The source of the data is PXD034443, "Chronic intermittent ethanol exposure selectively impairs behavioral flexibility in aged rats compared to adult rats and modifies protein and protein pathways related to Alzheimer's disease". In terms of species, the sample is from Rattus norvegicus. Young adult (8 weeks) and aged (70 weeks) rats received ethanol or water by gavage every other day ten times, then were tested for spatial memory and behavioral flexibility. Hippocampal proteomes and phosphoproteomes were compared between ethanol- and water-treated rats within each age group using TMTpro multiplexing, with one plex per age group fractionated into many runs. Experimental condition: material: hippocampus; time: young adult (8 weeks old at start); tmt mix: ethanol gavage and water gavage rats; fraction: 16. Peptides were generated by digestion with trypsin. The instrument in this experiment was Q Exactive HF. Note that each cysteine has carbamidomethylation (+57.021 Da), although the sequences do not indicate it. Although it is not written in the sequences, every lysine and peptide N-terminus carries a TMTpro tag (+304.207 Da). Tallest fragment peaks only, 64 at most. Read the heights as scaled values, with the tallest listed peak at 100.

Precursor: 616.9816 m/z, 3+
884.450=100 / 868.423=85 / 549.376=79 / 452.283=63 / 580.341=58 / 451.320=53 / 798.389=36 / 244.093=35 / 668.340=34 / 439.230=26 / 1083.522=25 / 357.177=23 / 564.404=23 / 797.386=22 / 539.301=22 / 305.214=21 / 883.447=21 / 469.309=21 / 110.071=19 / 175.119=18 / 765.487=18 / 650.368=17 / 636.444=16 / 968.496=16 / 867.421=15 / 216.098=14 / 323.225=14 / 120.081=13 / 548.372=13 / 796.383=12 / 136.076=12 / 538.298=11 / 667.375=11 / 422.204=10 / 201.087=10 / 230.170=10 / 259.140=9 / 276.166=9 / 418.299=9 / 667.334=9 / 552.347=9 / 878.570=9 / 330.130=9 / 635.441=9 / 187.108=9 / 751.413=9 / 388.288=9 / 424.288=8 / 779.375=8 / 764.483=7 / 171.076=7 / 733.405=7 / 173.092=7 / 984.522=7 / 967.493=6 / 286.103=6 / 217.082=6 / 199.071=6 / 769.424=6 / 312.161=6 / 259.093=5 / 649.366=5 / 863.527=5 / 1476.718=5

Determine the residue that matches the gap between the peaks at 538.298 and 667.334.
The distance between the peaks is 129.036, which fits the residue mass of glutamate (E), 129.043.

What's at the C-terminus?
R = arginine.

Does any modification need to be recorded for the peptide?
The answer is no.

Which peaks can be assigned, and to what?
y1 175.12 | y2 276.17 | y3 439.23 | y4 538.30 | y5 667.33 | y6 796.38 | y7 867.42 | b1 452.28 | b2 580.34 | b3 667.38 | b5 883.45 | y2-17 259.14 | y3-17 422.20 | b3-18 649.37 | a1 424.29 | a2 552.35 | AEE internal 330.13 | immonium F 120.08 | immonium Y 136.08 | intact tag 305.21

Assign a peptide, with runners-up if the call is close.
#1 FQSTDVAEEVYTR	99%

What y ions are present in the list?
y1, y2, y3, y4, y5, y6 and y7.